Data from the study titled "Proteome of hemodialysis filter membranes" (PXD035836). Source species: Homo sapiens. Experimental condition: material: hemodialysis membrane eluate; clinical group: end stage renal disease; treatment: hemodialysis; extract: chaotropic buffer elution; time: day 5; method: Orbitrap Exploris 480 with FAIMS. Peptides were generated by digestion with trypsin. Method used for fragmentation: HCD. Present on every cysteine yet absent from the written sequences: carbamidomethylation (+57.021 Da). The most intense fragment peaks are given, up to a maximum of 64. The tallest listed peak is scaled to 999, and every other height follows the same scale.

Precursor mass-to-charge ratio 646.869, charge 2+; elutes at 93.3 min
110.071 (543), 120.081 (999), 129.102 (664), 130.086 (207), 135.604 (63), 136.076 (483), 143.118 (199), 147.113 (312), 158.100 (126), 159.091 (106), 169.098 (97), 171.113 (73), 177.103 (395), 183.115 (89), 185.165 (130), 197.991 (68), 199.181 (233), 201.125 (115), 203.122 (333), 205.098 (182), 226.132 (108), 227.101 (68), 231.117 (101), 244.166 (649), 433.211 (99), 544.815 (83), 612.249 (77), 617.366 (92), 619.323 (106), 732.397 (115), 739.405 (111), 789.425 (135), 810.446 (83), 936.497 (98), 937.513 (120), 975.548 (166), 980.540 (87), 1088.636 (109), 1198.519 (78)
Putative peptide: GFLDLKDFLPK (confident, 99%)
Mods: none
Theoretical neutral mass: 1291.7176 Da
Intensity explained: 52%
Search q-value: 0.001
Source protein: Talin-1 (TLN1, Q9Y490)
Position in protein: 258-268
Cleavage: one end was not made by the enzyme
Order taken from the database: G1-F2, L5-D7
Fragment ions: immonium F = 120.081 | y1-H2O = 129.102 | y1-NH3 = 130.086 | y1 = 147.113 | a2 = 177.103 | b2 = 205.098 | y2 = 244.166 | b4 = 433.211 | y9^2 = 544.815 | b7 = 789.425 | b8 = 936.497 | y8 = 975.548 | y9 = 1088.636